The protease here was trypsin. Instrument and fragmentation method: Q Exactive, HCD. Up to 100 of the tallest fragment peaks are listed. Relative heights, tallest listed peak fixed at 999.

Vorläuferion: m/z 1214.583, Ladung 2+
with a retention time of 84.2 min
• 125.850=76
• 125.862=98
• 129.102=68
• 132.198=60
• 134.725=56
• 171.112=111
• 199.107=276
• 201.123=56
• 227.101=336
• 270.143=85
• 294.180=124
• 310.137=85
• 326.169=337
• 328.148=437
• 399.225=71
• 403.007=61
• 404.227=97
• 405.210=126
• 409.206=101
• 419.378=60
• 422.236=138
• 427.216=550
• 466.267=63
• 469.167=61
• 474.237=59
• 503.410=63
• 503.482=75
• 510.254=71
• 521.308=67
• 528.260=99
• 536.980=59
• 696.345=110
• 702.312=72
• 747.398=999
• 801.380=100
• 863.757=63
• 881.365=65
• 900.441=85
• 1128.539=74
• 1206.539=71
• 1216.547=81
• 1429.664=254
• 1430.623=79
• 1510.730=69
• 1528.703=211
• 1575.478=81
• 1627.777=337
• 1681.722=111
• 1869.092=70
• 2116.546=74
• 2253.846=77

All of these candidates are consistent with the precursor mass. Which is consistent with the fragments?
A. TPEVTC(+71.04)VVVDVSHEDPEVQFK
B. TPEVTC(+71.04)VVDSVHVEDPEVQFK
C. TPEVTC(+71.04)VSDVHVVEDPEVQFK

A fits best.

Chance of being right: 0.90
What each peak is:
y1-H2O	129.102
a2	171.112
b2	199.107
internal VT	201.123
internal PE	227.101
y2	294.180
b3-H2O	310.137
internal PEV	326.169
b3	328.148
y3-H2O	404.227
y3-NH3	405.210
b4-H2O	409.206
y3	422.236
b4	427.216
internal SHED	469.167
internal VTC(+71.04)V	474.237
b5-H2O	510.254
y4	521.308
b5	528.260
b6	702.312
y6	747.398
b7	801.380
b8	900.441
y9	1128.539
y12	1429.664
y13-H2O	1510.730
y13	1528.703
y14	1627.777